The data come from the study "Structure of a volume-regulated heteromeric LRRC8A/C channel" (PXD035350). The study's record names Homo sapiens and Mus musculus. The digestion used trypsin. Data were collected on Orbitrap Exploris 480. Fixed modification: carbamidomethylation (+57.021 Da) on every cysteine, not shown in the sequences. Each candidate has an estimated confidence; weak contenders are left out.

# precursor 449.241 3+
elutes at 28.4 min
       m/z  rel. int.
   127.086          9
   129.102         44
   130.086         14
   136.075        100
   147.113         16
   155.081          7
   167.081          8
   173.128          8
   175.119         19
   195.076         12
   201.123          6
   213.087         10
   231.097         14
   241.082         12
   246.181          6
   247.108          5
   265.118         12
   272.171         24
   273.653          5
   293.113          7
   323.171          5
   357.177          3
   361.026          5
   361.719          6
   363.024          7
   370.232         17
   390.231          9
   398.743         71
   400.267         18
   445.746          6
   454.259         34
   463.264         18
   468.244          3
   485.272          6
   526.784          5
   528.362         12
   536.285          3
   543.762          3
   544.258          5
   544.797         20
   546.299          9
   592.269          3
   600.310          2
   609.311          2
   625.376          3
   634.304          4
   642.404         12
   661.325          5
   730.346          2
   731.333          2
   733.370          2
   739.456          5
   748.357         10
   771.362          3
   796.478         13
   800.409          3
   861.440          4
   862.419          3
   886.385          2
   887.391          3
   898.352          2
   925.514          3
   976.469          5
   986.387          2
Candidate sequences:
1) KIQDLSDNREK [probable]
Calculated monoisotopic mass: 1344.6997 Da | Cleavages seen: 7 of 10 | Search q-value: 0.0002 | Species: Homo sapiens | Residues the ladder does not order: I2-Q3, N8-E10
Annotated peaks:
- 129.102: y1-H2O
- 147.113: y1
- 130.086: y1-NH3
- 748.357: y6
- 546.299: y4
- 485.272: b4
- 661.325: y5
- 273.653: y4++
- 544.258: y9-NH3++
- 976.469: y8
- 861.440: y7
- 800.409: b7
- 468.244: b4-NH3
- 543.762: y9-H2O++
- 609.311: y10++
- 731.333: y6-NH3
- 730.346: y6-H2O
Likely co-fragmented peptide: EEYEGPNKKPR (3+), giving y1 175.119, y2 272.171, y3 400.267, y4 528.362, y5 642.404, y6 739.456, y7 796.478, y8 925.514